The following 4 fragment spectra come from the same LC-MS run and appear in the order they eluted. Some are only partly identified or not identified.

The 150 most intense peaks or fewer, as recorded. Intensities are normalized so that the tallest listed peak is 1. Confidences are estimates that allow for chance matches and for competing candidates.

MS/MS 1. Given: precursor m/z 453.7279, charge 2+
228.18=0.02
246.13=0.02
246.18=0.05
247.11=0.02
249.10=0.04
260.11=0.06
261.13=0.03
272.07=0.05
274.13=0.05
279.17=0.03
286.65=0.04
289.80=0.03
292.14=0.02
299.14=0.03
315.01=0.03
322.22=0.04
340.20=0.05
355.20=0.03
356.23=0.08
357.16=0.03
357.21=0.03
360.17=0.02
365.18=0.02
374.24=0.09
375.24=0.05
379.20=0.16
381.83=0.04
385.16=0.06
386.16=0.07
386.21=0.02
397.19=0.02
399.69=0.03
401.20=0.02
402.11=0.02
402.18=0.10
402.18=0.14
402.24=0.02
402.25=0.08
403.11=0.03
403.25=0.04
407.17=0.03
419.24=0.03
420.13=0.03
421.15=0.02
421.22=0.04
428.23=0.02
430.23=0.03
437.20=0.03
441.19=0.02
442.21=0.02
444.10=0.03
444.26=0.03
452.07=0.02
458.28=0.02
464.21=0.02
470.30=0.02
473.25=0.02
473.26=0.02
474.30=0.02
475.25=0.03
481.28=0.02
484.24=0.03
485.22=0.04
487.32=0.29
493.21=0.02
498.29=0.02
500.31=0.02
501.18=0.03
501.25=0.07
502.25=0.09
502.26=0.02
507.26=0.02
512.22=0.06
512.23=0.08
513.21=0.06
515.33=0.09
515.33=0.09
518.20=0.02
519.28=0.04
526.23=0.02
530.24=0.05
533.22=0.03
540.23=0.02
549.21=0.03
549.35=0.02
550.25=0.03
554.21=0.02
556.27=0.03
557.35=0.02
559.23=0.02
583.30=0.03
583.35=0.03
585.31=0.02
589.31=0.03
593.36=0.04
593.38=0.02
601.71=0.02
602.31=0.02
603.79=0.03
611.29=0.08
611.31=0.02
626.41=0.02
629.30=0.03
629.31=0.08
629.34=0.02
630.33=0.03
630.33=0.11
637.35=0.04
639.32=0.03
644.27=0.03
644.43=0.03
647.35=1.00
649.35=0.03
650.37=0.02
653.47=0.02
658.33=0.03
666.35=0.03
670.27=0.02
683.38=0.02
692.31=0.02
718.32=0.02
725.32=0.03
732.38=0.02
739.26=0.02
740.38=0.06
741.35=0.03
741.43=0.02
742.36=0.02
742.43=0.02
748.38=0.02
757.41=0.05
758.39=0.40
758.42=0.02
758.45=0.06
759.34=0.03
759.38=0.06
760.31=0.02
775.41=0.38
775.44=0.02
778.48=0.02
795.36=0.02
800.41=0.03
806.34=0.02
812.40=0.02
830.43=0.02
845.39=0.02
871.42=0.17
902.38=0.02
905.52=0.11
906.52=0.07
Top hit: MQC(cam)LQVK [0.99]
Calculated monoisotopic mass: 905.4463 Da
Cleavages seen: 5 of 6
Order not shown by the fragments: V6-K7
Fragment annotation: 246.18 y2, 374.24 y3, 487.32 y4, 647.35 y5, 775.41 y6, 260.11 b2, 533.22 b4, 356.23 y3-18, 357.21 y3-17, 470.30 y4-17, 630.33 y5-17, 758.39 y6-17, 402.18 internal QC(cam)L, 501.25 internal C(cam)LQV, 530.24 internal QC(cam)LQ

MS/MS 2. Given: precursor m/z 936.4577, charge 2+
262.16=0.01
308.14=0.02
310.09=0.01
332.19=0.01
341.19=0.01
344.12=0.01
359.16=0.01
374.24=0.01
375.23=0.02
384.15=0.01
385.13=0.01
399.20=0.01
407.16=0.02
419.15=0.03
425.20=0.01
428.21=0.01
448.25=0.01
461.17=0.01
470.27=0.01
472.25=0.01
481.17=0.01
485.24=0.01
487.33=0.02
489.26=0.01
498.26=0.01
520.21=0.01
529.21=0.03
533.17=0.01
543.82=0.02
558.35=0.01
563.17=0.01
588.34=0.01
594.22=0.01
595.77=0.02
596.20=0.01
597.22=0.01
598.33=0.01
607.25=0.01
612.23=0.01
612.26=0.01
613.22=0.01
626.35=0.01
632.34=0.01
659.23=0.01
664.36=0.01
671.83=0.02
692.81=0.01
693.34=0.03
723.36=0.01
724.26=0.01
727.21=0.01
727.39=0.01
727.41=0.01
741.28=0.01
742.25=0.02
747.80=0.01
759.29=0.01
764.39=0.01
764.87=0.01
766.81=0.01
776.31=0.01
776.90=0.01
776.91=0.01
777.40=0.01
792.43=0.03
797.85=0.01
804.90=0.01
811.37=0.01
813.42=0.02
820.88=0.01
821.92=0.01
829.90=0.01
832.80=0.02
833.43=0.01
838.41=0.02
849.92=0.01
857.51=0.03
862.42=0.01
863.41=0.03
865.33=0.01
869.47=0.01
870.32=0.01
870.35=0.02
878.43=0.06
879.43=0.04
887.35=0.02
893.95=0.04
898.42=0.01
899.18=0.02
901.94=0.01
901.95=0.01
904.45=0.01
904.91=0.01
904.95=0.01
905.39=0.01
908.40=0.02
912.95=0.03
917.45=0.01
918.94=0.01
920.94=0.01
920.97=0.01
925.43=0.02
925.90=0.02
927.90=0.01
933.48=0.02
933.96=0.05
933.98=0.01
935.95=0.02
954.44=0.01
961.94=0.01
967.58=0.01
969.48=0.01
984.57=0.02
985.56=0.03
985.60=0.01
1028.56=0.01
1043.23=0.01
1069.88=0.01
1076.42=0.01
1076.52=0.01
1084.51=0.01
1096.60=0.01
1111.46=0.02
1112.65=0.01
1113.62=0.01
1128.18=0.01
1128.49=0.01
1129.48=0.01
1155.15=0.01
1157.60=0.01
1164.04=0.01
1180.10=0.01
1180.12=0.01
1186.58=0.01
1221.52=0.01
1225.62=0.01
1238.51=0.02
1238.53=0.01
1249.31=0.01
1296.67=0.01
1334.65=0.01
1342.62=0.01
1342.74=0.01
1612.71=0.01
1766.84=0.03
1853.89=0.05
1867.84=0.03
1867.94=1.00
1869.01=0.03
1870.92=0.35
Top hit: NDNGQTEQGALQQ(deam)LNIK [0.25] / NDNGQTEQGALQQLN(deam)IK [0.15] / NDNGQTEQGALQ(deam)QLNIK [0.10]
The site of the modification is ambiguous.
Fragment annotation (first sequence): 374.24 y3, 487.33 y4, 857.51 y7, 985.56 y9, 1113.62 y10, 821.92 y15(2+), 344.12 b3, 529.21 b5, 759.29 b7, 887.35 b8, 1128.49 b11, 1612.71 b15, 727.39 y6-17, 1096.60 y10-17, 1225.62 y11-17, 813.42 y15-17(2+), 612.23 b6-18, 613.22 b6-17, 741.28 b7-18, 742.25 b7-17, 870.32 b8-17, 1111.46 b11-17, 1238.53 b12-18

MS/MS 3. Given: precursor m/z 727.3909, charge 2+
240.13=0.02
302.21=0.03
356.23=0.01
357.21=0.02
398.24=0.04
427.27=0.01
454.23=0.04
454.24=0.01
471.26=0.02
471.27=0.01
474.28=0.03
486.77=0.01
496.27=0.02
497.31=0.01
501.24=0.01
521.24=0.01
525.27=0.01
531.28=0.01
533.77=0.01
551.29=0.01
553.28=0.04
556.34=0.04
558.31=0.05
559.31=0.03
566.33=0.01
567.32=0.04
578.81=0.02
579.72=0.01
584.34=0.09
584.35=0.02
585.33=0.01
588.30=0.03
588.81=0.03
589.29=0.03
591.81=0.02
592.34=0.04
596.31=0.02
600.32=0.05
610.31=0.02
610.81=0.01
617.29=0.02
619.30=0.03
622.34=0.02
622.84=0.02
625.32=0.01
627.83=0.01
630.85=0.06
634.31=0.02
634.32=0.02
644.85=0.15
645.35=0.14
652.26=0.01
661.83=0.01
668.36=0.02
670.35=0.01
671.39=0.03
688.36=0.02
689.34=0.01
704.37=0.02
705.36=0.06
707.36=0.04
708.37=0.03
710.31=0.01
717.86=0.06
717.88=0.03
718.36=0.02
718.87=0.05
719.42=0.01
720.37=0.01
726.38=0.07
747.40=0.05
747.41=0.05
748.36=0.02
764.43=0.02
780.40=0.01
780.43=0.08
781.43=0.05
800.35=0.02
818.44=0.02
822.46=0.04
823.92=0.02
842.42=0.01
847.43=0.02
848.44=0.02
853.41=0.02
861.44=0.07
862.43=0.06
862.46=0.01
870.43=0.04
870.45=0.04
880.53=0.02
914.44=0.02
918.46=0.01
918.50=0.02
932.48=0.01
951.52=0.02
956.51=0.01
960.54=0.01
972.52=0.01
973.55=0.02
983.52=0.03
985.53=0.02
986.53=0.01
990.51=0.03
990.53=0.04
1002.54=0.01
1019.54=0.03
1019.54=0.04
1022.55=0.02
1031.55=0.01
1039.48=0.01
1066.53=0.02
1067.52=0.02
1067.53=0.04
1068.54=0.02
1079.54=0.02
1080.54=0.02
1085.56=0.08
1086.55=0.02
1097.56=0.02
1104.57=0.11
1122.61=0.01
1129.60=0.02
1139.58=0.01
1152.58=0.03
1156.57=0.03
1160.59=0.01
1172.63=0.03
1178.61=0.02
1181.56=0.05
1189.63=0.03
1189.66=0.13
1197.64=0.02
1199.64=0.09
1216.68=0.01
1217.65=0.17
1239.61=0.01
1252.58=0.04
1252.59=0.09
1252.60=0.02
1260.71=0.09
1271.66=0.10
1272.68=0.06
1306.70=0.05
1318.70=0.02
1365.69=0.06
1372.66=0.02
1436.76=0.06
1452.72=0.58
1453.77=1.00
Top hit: KEVNLYN(deam)KNLAF [0.95]
Calculated monoisotopic mass: 1452.7613 Da
Cleavages seen: 9 of 11
Order not shown by the fragments: K1-V3
Fragment annotation: 592.34 y5, 707.36 y6, 870.43 y7, 983.52 y8, 1097.56 y9, 357.21 b3, 471.26 b4, 584.34 b5, 747.40 b6, 862.43 b7, 990.53 b8, 1104.57 b9, 1217.65 b10, 644.85 b11(2+), 853.41 y7-17, 1080.54 y9-17, 240.13 b2-18, 454.23 b4-17, 566.33 b5-18, 567.32 b5-17, 972.52 b8-18, 486.77 b8-18(2+), 1086.55 b9-18, 1199.64 b10-18, 600.32 b10-18(2+), 1271.66 b11-17, 556.34 a5, 1189.66 a10, 1453.77 precursor, 645.35 b11(2+) iso1, 708.37 y6 iso1, 1272.68 b11-17 iso1

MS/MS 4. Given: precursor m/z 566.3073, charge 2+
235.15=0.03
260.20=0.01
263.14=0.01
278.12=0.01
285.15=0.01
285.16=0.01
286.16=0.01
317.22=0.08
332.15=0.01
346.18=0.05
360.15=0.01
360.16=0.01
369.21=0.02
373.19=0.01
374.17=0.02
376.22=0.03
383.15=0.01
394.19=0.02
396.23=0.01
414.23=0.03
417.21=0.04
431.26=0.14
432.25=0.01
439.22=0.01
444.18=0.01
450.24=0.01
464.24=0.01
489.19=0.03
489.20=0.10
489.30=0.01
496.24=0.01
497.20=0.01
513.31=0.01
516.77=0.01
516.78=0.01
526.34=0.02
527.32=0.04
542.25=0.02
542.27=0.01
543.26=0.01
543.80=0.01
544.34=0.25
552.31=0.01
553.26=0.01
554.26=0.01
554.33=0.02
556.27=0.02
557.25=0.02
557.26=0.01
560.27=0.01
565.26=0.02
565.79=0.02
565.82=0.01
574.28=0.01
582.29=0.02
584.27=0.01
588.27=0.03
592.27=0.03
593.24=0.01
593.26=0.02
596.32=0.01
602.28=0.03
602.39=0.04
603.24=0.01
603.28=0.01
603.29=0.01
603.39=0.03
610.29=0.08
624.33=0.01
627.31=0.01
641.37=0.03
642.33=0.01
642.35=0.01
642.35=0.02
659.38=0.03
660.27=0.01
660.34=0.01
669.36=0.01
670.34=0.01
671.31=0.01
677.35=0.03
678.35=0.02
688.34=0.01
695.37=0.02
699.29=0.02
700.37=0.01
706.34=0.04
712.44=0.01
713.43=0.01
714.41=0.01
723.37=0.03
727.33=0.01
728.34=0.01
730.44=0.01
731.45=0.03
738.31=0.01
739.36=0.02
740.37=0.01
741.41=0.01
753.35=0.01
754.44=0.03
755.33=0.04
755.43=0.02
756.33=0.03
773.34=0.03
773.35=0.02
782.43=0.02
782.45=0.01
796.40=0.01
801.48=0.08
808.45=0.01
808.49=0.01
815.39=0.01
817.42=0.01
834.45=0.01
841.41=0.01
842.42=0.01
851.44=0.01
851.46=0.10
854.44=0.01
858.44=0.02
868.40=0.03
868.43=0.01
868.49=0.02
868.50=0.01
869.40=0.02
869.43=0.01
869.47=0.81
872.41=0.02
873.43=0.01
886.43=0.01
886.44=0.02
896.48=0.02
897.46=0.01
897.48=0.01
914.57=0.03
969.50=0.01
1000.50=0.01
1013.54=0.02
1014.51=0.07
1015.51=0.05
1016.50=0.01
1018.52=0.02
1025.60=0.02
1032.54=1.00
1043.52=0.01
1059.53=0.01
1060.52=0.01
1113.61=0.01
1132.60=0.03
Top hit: VYN(-nh3)LDINGLK [0.70]
Fragment annotation: 260.20 y2, 317.22 y3, 431.26 y4, 544.34 y5, 659.38 y6, 869.47 y8, 1032.54 y9, 516.77 y9(2+), 263.14 b2, 360.15 b3, 588.27 b5, 815.39 b7, 872.41 b8, 414.23 y4-17, 527.32 y5-17, 641.37 y6-18, 642.35 y6-17, 754.44 y7-18, 755.43 y7-17, 851.46 y8-18, 1014.51 y9-18, 235.15 a2, 560.27 a5, 285.15 internal ING, 374.17 internal YN(-nh3)L, 439.22 internal N(-nh3)LDI, 489.20 internal YN(-nh3)LD, 1015.51 y9-18 iso1

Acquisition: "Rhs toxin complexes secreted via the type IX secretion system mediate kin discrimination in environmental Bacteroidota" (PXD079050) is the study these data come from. The biological material was derived from Chryseobacterium nematophagum. Experimental condition: material: culture supernatant (secreted proteins); genotype: wild type; time: overnight culture; extract: TCA precipitation. Enzyme: trypsin. Acquisition was done on timsTOF HT.